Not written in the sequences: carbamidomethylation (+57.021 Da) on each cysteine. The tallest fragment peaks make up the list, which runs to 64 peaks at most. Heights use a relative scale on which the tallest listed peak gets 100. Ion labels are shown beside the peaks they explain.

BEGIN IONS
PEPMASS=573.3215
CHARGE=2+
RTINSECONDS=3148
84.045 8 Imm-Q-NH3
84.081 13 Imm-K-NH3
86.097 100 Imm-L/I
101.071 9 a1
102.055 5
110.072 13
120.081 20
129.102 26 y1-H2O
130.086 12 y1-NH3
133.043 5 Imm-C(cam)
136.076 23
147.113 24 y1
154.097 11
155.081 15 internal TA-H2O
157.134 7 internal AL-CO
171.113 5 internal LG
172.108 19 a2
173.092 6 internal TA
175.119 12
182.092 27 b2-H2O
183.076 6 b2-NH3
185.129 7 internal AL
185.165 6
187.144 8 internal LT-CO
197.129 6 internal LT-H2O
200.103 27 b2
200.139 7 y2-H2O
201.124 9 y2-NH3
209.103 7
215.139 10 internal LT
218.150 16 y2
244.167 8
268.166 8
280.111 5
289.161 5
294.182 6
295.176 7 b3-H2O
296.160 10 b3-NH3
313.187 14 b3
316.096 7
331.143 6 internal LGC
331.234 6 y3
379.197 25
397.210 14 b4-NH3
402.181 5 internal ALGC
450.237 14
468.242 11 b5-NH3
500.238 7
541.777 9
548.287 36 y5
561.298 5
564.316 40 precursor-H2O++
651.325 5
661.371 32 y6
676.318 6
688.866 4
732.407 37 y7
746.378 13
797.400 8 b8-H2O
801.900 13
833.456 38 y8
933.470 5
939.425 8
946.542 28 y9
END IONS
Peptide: QALTALGCIAK (99%)
Modifications: only the fixed ones
Error: +0.9 ppm
Explained intensity: 73%
Protein match: Sperm-associated antigen 6 (100119191, A0A7M7G823)
Protein positions: 228-238
Taxon: Nasonia vitripennis

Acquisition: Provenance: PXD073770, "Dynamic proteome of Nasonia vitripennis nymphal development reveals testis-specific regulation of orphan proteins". Organism(s): Nasonia vitripennis. Proteins were digested with trypsin. Which instrument? Q Exactive HF.